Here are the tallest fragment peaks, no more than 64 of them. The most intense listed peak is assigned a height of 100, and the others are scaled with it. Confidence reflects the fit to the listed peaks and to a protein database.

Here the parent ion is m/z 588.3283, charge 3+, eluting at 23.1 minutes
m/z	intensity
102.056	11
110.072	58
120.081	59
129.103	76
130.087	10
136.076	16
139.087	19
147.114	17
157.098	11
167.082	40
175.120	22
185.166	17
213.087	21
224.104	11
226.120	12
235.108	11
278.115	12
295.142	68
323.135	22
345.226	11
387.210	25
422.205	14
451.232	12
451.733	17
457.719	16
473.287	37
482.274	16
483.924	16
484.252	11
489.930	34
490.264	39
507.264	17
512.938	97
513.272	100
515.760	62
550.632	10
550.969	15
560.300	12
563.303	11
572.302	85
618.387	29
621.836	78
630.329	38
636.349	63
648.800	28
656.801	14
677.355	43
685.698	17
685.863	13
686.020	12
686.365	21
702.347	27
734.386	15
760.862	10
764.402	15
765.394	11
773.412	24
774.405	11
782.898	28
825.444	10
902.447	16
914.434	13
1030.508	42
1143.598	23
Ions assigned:
ion	m/z
y1	175.120
y3	345.226
y4	473.287
y5	636.349
y6	773.412
y6++	387.210
y7	902.447
y7++	451.733
y9	1030.508
y9++	515.760
y10	1143.598
y10++	572.302
y11++	621.836
y12++	685.863
y13++	734.386
y13+++	489.930
y14+++	512.938
y15++	825.444
y15+++	550.632
y10-H2O++	563.303
y12-NH3++	677.355
internal S[-18.0106]PQ	295.142
immonium E	102.056
immonium H	110.072
immonium Y	136.076
y13+++ iso1	490.264
y14+++ iso1	513.272
y15+++ iso1	550.969
y12++ iso1	686.365
Assignment: ILS[-18.0106]PQVLGAEHYQVAR [85%]
Mods: dehydration on S3
Chemical formula: C80H127N23O22
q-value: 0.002
From protein: ATP synthase subunit beta (atpD, A0A8S0XAE2)
Location: 347-362
Species: Acididesulfobacillus acetoxydans
Observed mass: 1761.963 Da
Residues the ladder does not order: G8-A9, V14-A15

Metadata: Species of origin: Acididesulfobacillus acetoxydans. Sample details: strain: DSM 29876; material: cells; medium: anoxic basal medium with glycerol and yeast extract; time: mid-exponential phase; treatment: sulfate as electron acceptor (20 mM sulfate). Digested with trypsin. Instrument = Orbitrap Exploris 480; fragmentation = HCD.